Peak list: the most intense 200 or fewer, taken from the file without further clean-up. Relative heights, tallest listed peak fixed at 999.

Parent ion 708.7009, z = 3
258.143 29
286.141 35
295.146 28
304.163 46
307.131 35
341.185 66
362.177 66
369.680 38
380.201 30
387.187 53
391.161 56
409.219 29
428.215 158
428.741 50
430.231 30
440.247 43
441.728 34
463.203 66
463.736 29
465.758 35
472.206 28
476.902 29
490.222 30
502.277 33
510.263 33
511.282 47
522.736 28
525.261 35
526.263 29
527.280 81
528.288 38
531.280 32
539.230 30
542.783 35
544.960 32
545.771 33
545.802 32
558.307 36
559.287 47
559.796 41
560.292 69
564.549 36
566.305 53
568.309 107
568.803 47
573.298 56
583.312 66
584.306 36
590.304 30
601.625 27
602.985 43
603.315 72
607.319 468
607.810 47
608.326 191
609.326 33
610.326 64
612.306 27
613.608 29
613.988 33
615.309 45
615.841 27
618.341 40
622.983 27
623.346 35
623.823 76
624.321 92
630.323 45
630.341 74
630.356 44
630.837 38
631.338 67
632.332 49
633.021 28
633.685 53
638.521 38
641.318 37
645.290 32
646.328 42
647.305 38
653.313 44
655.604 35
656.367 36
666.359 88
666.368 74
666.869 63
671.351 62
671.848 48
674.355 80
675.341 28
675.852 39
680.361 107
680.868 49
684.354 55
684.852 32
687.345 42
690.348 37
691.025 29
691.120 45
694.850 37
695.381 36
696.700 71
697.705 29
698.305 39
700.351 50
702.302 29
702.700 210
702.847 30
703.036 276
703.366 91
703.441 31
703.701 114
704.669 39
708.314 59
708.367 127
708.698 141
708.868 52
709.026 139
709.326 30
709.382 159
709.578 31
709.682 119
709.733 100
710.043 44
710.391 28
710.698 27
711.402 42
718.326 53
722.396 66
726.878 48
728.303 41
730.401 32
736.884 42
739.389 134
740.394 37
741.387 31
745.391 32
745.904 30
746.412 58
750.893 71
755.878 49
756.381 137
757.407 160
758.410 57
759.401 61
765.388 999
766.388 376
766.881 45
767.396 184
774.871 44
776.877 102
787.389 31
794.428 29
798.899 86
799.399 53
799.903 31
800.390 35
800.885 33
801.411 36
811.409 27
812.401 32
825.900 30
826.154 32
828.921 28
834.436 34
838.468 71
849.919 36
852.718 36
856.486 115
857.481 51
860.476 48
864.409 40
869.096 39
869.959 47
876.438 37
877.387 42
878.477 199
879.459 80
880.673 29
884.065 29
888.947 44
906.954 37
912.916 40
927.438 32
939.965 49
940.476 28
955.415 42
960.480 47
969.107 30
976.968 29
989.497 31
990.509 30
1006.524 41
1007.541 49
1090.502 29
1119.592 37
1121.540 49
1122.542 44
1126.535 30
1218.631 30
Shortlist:
#1 EKETLGVVFDQIGTPTYAR (99%)
Elemental formula: C95H150N24O31
Theoretical neutral mass: 2123.0899 Da
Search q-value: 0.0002
Protein match: dTDP-4-dehydrorhamnose reductase (rfbD, A0A5C6LEB1)
Order taken from the database: E1-K2, T4-V7, G13-T14, A18-R19
Annotation: 765.388 (y7), 607.319 (y5), 766.388 (y7 13C), 703.036 (parent-H2O^3+ 13C), 702.700 (parent-H2O^3+), 878.477 (y8), 608.326 (y5 13C), 767.396 (y7 13C2), 757.407 (b7), 708.698 (parent^3+), 709.026 (parent^3+ 13C), 739.389 (b7-H2O), 856.486 (b8), 703.701 (parent-H2O^3+ 13C3), 680.361 (b12^2+), 624.321 (b11^2+ 13C), 703.366 (parent-H2O^3+ 13C2), 623.823 (b11^2+), 838.468 (b8-H2O), 750.893 (b14-NH3^2+), 583.312 (b5-H2O), 671.351 (b12-H2O^2+), 759.401 (b14^2+), 758.410 (b7 13C), 391.161 (FDQ internal), 684.354 (y12^2+), 387.187 (b3), 428.741 (b8^2+), 700.351 (b13-NH3^2+), 680.868 (b12^2+ 13C), 939.965 (b17^2+), 1121.540 (y10), 860.476 (y8-H2O), 671.848 (b12-H2O^2+ 13C), 304.163 (y5^2+), 615.309 (b11-NH3^2+), 1122.542 (y10 13C), 1006.524 (y9), 559.796 (b10^2+), 641.318 (b6-NH3), 740.394 (b7-H2O 13C), 690.348 (y6-H2O), 849.919 (b16-NH3^2+), 502.277 (b9^2+), 609.326 (y5 13C2), 510.263 (y4), 684.852 (y12^2+ 13C), 989.497 (y9-NH3), 590.304 (y5-NH3), 409.219 (y3), 258.143 (b2), 675.341 (y12-H2O^2+)

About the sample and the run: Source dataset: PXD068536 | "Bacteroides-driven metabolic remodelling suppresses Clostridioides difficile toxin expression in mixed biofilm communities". The sample is from Phocaeicola dorei CL02T00C15. Sample details: strain: CL02T00C15; medium: SAB+ broth. Protein cleavage by trypsin. Instrument | timsTOF Pro.